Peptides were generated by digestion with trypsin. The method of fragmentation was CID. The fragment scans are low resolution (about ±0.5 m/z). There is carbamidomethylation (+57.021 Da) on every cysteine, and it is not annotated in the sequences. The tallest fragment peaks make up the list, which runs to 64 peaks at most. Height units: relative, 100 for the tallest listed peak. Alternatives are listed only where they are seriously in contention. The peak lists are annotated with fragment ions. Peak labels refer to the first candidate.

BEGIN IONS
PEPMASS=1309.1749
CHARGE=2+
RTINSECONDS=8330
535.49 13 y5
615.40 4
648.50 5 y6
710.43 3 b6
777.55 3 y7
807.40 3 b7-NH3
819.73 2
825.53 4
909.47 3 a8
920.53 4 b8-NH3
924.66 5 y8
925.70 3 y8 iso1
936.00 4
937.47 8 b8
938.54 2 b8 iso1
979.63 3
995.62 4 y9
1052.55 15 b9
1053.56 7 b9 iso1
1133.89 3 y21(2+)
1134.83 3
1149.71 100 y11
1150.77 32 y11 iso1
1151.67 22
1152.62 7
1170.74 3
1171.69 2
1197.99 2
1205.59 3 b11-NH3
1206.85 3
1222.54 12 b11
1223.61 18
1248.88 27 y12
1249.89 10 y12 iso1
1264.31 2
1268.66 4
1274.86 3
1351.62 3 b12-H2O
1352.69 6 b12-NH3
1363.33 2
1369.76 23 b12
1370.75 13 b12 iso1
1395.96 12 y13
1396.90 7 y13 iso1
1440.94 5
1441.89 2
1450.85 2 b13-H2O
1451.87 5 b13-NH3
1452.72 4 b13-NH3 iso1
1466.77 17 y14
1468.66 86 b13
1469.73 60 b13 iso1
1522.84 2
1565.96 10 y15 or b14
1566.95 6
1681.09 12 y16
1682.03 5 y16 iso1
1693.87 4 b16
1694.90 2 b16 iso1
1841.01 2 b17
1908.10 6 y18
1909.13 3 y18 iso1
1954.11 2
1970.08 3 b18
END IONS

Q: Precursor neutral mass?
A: Neutral mass = 2 × (m/z − 1.00728) = 2616.335 Da.

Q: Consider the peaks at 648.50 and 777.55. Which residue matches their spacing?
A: The gap amounts to 129.05; the matching residue is glutamate (E) at residue mass 129.04.

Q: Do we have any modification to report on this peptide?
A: Yes. Reportable: a heavy SILAC label on K24.

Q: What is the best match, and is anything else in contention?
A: {"HDVNEDNIDVAFVPGAFEIPLVAK[+8.0142]": "99%"}

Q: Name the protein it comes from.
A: 6,7-dimethyl-8-ribityllumazine synthase (ribH, A6QHU9), residues 40 to 63.